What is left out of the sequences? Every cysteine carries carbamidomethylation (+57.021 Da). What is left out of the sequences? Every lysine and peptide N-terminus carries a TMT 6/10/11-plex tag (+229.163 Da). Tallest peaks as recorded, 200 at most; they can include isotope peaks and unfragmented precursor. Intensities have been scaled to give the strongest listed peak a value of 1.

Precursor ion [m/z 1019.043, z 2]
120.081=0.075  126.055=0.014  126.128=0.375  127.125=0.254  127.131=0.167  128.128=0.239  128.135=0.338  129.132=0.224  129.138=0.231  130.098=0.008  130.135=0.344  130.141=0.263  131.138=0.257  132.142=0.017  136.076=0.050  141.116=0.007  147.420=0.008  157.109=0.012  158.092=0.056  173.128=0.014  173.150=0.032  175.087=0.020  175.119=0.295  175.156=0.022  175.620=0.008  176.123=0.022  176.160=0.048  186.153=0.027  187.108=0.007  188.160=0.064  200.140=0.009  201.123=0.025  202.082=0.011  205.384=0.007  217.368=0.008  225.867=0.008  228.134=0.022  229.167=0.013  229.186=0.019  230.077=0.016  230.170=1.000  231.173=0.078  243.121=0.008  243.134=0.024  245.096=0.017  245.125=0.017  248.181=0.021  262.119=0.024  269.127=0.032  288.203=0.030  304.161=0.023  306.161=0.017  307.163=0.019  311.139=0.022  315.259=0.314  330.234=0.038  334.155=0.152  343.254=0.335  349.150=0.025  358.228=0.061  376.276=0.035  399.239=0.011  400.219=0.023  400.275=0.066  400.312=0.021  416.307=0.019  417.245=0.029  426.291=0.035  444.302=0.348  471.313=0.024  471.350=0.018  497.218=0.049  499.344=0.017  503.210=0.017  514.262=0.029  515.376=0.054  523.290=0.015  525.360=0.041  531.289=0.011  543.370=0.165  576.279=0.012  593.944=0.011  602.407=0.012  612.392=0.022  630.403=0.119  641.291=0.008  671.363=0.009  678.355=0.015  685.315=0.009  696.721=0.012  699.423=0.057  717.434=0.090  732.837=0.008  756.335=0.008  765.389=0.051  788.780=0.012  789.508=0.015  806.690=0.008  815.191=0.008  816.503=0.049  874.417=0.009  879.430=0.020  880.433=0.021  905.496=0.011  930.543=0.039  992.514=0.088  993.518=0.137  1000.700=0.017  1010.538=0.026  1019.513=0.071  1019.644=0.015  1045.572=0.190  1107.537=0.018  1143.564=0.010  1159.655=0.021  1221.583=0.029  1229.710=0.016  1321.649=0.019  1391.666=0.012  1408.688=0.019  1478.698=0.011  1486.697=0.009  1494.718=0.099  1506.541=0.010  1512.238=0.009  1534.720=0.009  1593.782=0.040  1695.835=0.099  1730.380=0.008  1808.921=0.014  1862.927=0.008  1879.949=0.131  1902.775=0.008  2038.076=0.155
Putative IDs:
* ITVSSVNDINSFNLER 99%
PTMs: only the fixed ones
Formula: C85[13C]4H146N23[15N]O30
Calculated mass: 2036.0741 Da
Cleavages seen: 15 of 15
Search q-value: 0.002
Measured neutral mass: 2036.071 Da
Annotation: 175.119 [y1]; 304.161 [y2]; 417.245 [y3]; 531.289 [y4]; 678.355 [y5]; 765.389 [y6]; 879.430 [y7]; 992.514 [y8]; 1107.537 [y9]; 1221.583 [y10]; 1494.718 [y13]; 1593.782 [y14]; 343.254 [b1]; 444.302 [b2]; 543.370 [b3]; 630.403 [b4]; 717.434 [b5]; 816.503 [b6]; 930.543 [b7]; 1045.572 [b8]; 157.109 [y1-H2O]; 158.092 [y1-NH3]; 399.239 [y3-H2O]; 400.219 [y3-NH3]; 514.262 [y4-NH3]; 426.291 [b2-H2O]; 525.360 [b3-H2O]; 612.392 [b4-H2O]; 699.423 [b5-H2O]; 315.259 [a1]; 416.307 [a2]; 515.376 [a3]; 602.407 [a4]; 1010.538 [p-NH3++]; 173.128 [internal-TV-CO]; 187.108 [internal-VS]; 200.140 [internal-IN-CO]; 201.123 [internal-TV]; 202.082 [internal-NS]; 228.134 [internal-IN]; 230.077 [internal-ND]; 243.134 [internal-LE]; 262.119 [internal-FN]; 349.150 [internal-NSF]; 120.081 [immonium F]; 230.170 [whole tag]; 126.128 [tag reporter]; 127.125 [tag reporter]; 127.131 [tag reporter]; 128.128 [tag reporter]; 128.135 [tag reporter]; 129.132 [tag reporter]; 129.138 [tag reporter]; 130.135 [tag reporter]; 130.141 [tag reporter]; 131.138 [tag reporter]; 132.142 [tag reporter isotope]; 176.123 [y1 isotope]; 231.173 [whole tag isotope]; 880.433 [y7 isotope]

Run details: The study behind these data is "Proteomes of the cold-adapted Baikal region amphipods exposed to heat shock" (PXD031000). Experimental condition: organism: Eulimnogammarus cyaneus; material: whole body; mixed conditions: heat shock (24.6 °C, 24 h), control 6 °C before and after exposition, pooled reference. For digestion, trypsin was used. Data acquired on Q Exactive. Charge deconvolution was applied to those fragments whose charge was readable.